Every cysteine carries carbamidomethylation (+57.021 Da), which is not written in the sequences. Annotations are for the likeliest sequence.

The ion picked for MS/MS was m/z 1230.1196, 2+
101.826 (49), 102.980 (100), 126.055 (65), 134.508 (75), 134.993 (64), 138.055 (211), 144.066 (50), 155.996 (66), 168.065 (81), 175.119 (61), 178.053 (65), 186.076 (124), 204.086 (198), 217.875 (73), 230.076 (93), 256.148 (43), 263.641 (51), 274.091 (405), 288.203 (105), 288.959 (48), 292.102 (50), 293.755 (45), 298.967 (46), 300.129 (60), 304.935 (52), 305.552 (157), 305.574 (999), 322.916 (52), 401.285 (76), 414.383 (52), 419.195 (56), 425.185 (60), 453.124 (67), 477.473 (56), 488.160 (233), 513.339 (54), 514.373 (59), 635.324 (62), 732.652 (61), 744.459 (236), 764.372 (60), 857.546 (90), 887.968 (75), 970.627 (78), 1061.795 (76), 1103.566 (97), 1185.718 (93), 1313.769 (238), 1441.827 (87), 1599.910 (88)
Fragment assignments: y1 = 175.119, y2 = 288.203, y3 = 401.285, y4 = 514.373, y6 = 744.459, y7 = 857.546, y8 = 970.627, y10 = 1185.718, y12 = 1313.769, y13 = 1441.827, y15 = 1599.910, b2 = 230.076, b4 = 488.160
Shortlist:
* DNEEVGSESAQGAQSLLTELILR, almost certain
Modifications: none | Matched intensity: 28% | Bond coverage: 13 of 22 | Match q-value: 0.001 | Precursor neutral mass: 2458.225 Da | Termini: one end was not made by the enzyme | Residues the ladder does not order: D1-N2, V5-E8, S9-A10, G12-A13, Q14-S15, T18-E19

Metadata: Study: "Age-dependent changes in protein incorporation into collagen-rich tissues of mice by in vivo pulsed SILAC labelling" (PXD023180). The sample comes from Mus musculus. Digestion of the proteins employed trypsin. Fragmentation by HCD.